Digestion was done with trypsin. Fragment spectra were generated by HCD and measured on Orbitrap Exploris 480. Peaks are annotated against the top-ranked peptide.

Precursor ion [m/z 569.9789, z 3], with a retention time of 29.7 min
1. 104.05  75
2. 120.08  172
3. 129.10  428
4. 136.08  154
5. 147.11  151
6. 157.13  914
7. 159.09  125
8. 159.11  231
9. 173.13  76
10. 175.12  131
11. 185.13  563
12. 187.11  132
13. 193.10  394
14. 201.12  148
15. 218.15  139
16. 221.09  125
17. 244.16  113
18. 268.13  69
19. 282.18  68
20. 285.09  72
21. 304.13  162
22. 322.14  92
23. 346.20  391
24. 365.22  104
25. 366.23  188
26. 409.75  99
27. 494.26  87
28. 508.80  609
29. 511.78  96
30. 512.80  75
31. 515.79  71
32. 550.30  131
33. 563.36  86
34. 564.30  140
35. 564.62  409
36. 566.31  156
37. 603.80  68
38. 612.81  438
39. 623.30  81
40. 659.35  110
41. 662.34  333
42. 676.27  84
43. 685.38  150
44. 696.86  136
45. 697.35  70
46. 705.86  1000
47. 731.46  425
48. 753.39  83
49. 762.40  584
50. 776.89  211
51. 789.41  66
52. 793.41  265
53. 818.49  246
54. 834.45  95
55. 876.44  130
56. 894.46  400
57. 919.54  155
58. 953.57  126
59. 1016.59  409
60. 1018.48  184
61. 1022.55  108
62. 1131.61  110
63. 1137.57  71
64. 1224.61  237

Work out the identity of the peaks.
705.86 (y_13^2), 157.13 (a_2), 762.40 (y_14^2), 185.13 (b_2), 612.81 (y_11^2), 129.10 (y_1-18), 894.46 (y_8), 662.34 (y_12^2), 793.41 (y_7), 1224.61 (y_11), 159.11 (int. SV-28), 120.08 (immonium F), 147.11 (y_1), 201.12 (y_2-17), 564.30 (precursor-17^3), 218.15 (y_2), 696.86 (y_13-18^2), 187.11 (int. SV), 1022.55 (y_9), 365.22 (y_3), 511.78 (y_9^2), 494.26 (y_4), 753.39 (y_14-18^2), 623.30 (y_5), 697.35 (y_13-17^2), 603.80 (y_11-18^2)

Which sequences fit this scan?
ALISVSDKTGLEEFAK
Confidence: firm, 99%
Likely interfering peptide: GYTAWDPTSPAFIKR, charge 3, m/z 570.63; its peaks: 175.12 (y_1), 221.09 (b_2), 322.14 (b_3), 563.36 (y_4), 731.46 (y_6), 818.49 (y_7), 919.54 (y_8), 1016.59 (y_9), 1131.61 (y_10)